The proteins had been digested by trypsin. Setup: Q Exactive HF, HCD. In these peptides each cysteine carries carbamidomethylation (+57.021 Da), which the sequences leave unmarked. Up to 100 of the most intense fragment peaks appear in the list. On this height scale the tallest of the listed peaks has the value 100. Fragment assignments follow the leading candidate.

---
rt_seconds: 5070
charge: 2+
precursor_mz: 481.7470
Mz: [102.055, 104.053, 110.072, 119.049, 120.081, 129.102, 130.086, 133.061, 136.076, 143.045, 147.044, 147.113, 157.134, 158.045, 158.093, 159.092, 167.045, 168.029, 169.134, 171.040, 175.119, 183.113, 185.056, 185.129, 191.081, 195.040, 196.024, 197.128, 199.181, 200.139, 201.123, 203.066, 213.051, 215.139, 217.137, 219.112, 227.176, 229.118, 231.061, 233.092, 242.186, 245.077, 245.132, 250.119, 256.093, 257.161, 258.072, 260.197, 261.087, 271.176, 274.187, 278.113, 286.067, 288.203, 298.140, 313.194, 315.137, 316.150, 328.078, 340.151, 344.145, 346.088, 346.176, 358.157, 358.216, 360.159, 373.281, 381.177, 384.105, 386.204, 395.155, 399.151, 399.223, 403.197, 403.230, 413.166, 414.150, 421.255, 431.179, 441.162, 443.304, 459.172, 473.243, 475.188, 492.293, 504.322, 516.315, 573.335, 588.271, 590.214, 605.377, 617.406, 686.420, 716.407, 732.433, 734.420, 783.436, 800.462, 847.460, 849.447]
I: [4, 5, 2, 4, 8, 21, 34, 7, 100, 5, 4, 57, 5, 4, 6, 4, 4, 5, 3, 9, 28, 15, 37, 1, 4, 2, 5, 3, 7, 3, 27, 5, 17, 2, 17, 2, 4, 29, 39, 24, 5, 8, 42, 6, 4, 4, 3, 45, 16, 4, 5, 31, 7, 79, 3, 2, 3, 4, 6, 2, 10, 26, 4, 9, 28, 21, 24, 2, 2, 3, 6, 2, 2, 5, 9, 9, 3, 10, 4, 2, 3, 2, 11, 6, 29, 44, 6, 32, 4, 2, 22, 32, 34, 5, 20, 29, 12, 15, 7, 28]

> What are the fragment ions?
147.113 = y1, 260.197 = y2, 373.281 = y3, 732.433 = y6, 847.460 = y7, 231.061 = b2, 344.145 = b3, 475.188 = b4, 590.214 = b5, 129.102 = y1-H2O, 130.086 = y1-NH3, 242.186 = y2-H2O, 213.051 = b2-H2O, 203.066 = a2, 316.150 = a3, 360.159 = int(DLM), 473.243 = int(LMDL), 104.053 = imm M

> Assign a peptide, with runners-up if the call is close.
DDLMDLIK
P(correct): 0.99

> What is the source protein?
Serine/threonine-protein phosphatase CPPED1 (CPPED1, Q9BRF8), residues 305 to 312.

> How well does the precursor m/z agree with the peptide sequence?
The calculated m/z is 481.7468, so the error is +0.4 ppm.